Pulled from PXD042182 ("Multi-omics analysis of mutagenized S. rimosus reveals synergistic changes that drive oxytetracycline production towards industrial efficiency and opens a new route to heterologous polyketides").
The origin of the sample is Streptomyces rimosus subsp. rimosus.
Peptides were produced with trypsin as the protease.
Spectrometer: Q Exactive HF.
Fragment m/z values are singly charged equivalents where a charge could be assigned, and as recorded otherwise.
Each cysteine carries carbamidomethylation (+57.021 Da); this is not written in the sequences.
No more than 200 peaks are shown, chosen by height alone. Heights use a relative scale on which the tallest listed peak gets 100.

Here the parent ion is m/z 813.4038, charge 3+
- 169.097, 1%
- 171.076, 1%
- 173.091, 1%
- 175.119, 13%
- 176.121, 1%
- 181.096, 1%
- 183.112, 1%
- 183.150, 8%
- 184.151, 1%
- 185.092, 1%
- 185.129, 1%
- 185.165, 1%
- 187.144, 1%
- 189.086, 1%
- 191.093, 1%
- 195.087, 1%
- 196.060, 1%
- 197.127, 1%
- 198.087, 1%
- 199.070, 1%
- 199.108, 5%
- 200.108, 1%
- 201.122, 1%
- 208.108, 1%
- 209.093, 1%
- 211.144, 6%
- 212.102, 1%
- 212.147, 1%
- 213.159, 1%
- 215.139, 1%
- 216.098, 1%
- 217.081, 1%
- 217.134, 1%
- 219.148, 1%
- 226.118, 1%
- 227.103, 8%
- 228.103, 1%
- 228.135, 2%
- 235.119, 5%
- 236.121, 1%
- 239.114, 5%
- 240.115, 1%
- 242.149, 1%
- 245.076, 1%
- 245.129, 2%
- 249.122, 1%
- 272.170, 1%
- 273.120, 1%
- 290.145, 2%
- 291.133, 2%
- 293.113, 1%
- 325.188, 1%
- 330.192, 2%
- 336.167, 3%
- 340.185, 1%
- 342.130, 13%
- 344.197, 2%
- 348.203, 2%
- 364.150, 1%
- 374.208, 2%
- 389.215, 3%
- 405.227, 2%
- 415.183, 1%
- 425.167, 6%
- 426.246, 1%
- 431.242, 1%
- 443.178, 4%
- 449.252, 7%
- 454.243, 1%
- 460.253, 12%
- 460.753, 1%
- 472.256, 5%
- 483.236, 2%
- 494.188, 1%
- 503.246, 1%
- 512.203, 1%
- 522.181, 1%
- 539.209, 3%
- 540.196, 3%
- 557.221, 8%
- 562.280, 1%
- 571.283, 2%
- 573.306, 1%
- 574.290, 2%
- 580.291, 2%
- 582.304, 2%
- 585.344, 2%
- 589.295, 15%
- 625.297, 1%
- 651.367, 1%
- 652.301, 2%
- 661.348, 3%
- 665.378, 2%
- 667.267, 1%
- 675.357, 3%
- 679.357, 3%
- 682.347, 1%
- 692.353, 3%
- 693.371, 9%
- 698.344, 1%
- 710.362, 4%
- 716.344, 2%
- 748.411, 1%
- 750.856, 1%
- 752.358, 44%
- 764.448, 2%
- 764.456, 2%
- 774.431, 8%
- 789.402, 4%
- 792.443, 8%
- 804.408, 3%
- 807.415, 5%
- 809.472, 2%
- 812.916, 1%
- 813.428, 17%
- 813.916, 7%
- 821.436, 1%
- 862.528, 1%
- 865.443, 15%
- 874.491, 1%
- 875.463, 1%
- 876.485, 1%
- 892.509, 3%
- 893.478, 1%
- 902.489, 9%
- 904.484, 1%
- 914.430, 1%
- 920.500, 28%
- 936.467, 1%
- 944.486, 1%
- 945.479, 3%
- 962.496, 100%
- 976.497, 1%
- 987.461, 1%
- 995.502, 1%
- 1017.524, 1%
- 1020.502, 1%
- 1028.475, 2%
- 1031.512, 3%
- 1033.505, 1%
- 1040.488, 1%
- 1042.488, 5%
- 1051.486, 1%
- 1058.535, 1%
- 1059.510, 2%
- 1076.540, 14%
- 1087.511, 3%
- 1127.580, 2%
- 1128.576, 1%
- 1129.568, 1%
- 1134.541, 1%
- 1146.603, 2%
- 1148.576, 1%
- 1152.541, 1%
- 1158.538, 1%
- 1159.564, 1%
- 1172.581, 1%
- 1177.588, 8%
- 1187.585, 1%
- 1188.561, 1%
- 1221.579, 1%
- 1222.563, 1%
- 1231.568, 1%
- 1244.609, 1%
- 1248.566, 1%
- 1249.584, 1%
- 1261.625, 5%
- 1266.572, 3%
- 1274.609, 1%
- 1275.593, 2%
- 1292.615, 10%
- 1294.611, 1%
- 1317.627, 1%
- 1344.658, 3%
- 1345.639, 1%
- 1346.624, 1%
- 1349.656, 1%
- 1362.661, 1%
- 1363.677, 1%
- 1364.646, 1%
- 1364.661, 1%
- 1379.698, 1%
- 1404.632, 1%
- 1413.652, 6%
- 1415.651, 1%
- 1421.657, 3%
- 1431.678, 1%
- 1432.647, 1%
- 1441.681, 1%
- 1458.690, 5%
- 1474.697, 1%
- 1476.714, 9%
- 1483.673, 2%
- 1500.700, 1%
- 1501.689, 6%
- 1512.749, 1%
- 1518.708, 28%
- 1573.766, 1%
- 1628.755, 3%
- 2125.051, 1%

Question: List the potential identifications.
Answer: LPHTPFVQPEDTNPLYEAVDR, very high, 99%

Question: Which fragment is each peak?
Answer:
175.119,y1
176.121,y1 isotope
181.096,int. TP-H2O
183.150,a2
184.151,a2 isotope
189.086,int. DT-CO
198.087,int. TN-H2O
199.070,int. DT-H2O
199.108,int. TP
209.093,int. PE-H2O
211.144,b2
212.102,int. NP
212.147,b2 isotope
216.098,int. TN
217.081,int. DT
217.134,int. PF-CO
226.118,int. QP
227.103,int. PE
228.135,int. VQ
235.119,int. PH
236.121,int. PH isotope
239.114,int. HT
240.115,int. HT isotope
245.076,int. ED
245.129,int. PF
273.120,y2-NH3
290.145,y2
293.113,int. YE
325.188,int. VQP
330.192,b3-H2O
336.167,int. PHT
342.130,int. PED
344.197,int. PFV
348.203,b3
364.150,int. YEA
374.208,int. PLY
389.215,y3
415.183,int. EAVD
431.242,b4-H2O
443.178,int. PEDT
449.252,b4
460.253,y4
472.256,int. PFVQ
483.236,int. HTPF
557.221,int. PEDTN
571.283,y5-H2O
574.290,int. PLYEA
580.291,y10-H2O++
589.295,y5
665.378,a6
675.357,b6-H2O
679.357,int. PHTPFV
693.371,b6
750.856,y13-H2O++
752.358,y6
764.448,a7
774.431,b7-H2O
792.443,b7
865.443,y7
892.509,a8
902.489,b8-H2O
920.500,b8
944.486,y8-H2O
962.496,y8
1058.535,y9-H2O
1059.510,y9-NH3
1076.540,y9
1146.603,b10
1177.588,y10
1261.625,b11
1274.609,y11-H2O
1275.593,y11-NH3
1292.615,y11
1344.658,b12-H2O
1345.639,b12-NH3
1362.661,b12
1404.632,y12-NH3
1421.657,y12
1476.714,b13
1500.700,y13-H2O
1501.689,y13-NH3
1518.708,y13
1573.766,b14
1628.755,y14-H2O

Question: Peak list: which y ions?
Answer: y1, y2, y3, y4, y5, y6, y7, y8, y9, y10, y11, y12 and y13.

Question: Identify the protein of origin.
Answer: 2OG-Fe dioxygenase family protein (SRIMR7_09500, A0ABY3YYJ8), residues 96 to 116.

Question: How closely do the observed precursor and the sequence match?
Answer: Theory gives m/z 813.4044; the error is then -0.7 ppm.

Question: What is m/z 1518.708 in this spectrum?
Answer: At m/z 1518.708 the ion is y13, which denotes the last 13 residues (PEDTNPLYEAVDR), charge 1+.